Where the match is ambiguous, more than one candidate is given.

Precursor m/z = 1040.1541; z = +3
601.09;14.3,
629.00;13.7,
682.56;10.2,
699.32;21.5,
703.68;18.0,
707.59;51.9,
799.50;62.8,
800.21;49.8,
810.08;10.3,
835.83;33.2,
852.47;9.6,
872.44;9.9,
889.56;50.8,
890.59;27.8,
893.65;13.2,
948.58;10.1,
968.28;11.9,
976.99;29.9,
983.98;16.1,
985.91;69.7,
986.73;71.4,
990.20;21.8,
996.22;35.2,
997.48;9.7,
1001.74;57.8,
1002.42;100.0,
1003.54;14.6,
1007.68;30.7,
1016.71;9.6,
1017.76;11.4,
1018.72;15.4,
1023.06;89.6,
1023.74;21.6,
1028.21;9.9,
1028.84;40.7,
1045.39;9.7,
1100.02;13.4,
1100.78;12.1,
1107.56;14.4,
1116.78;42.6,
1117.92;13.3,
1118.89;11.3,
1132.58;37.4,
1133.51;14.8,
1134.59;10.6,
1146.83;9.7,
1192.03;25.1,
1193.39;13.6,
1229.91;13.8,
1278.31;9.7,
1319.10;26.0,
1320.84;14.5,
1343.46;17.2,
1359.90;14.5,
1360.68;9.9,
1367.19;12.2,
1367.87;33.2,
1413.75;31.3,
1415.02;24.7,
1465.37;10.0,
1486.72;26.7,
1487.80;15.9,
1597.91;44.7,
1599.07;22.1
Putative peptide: QEKPSS(ph)PSPMPSSTPSPSLNLGNTEEAIR
Certainty: 40%
Other contenders: QEKPSSPS(ph)PMPSSTPSPSLNLGNTEEAIR (confidence 35%); QEKPS(ph)SPSPMPSSTPSPSLNLGNTEEAIR (confidence 10%)
The doubt is over which residue is modified.
Protein: Caveolae-associated protein 2 (CAVIN2, O95810); Measured neutral mass: 3117.440 Da
Labelled peaks (best match):
- 707.59: y13²⁺
- 799.50: y15²⁺
- 810.08: b15²⁺
- 872.44: y8-NH3
- 889.56: y8
- 890.59: y8 isotope
- 985.91: y19²⁺
- 1002.42: y9 or b19²⁺
- 1007.68: parent-H3PO4³⁺
- 1100.02: y21²⁺
- 1116.78: y10
- 1117.92: y10 isotope
- 1192.03: y23²⁺ or b23-H2O²⁺
- 1229.91: y11
- 1319.10: y25²⁺
- 1367.19: y26²⁺ or b27-H3PO4²⁺
- 1413.75: y13
- 1597.91: y15
- 1599.07: y15 isotope

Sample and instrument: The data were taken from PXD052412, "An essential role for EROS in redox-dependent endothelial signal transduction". The sample was sourced from Homo sapiens. Recorded for this sample: strain: HUVEC; material: cells. Protein digestion was performed with trypsin. Recorded with CID fragmentation (instrument: LTQ Orbitrap Elite). Fragment masses are of low resolution, good to about 0.5 m/z.